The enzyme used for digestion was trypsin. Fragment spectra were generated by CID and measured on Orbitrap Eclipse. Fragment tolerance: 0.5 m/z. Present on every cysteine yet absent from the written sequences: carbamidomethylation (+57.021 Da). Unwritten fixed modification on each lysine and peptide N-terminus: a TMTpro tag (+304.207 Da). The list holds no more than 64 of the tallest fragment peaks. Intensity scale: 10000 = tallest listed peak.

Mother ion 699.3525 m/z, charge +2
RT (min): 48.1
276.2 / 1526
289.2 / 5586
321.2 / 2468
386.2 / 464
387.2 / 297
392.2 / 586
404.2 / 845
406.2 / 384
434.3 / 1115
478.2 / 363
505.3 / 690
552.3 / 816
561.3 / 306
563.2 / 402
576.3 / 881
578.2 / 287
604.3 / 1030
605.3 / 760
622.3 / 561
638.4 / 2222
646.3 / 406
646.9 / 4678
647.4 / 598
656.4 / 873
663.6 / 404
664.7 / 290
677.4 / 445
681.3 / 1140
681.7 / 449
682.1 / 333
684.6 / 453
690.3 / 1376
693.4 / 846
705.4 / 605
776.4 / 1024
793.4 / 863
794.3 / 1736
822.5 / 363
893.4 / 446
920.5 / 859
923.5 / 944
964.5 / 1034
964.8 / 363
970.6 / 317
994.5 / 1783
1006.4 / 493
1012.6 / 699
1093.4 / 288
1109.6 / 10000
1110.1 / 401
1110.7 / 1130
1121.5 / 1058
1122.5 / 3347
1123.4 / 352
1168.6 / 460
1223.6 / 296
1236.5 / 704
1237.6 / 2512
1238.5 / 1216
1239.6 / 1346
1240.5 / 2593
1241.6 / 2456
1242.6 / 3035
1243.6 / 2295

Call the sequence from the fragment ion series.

Precursor m/z 699.3525, charge 2+, neutral mass 1396.690 Da.

We read the y series from the C-terminus, starting from water plus a proton (19.018):
y ion 289.2: +270.2 = a gap, perhaps N + R
y ion 404.2: +115.0 = D
y ion 622.3: +218.1 = a gap, perhaps A + F, or A + M(+15.99), or M + S
y ion 693.4: +71.1 = A
y ion 822.5: +129.1 = E
y ion 893.4: +70.9 = A
y ion 964.5: +71.1 = A
Subtract the last y ion from the whole peptide (MH+): 433.2 = E with the terminal +304.21

The b ions, taken from the N-terminus, build up from a proton (1.007):
b1 434.3: +433.3 = E with the terminal +304.21
b2 505.3: +71.0 = A
b3 576.3: +71.0 = A
b4 705.4: +129.1 = E
b5 776.4: +71.0 = A
b6 923.5: +147.1 = F
b7 994.5: +71.0 = A
b8 1109.6: +115.1 = D
b ion 1223.6: +114.0 = tentatively N, or G + G
Last b -> MH+ - H2O (whole peptide): 156.1 = R

Combined: EAAEAFAD[114.0 Da]R. These steps give only the mass of each gap.

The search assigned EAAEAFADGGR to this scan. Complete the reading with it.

114.0 = GG (calculated 114.043)
Peptide mass: 1396.691 Da (calculated).

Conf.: 0.99
Assignments: 289.2 (y3), 386.2 (y4-H2O), 404.2 (y4), 406.2 (a1), 434.3 (b1), 505.3 (b2), 576.3 (b3), 604.3 (y6-H2O), 622.3 (y6), 677.4 (a4), 690.3 (precursor-H2O++), 693.4 (y7), 705.4 (b4), 776.4 (b5), 822.5 (y8), 893.4 (y9), 923.5 (b6), 964.5 (y10), 994.5 (b7), 1109.6 (b8), 1223.6 (b10)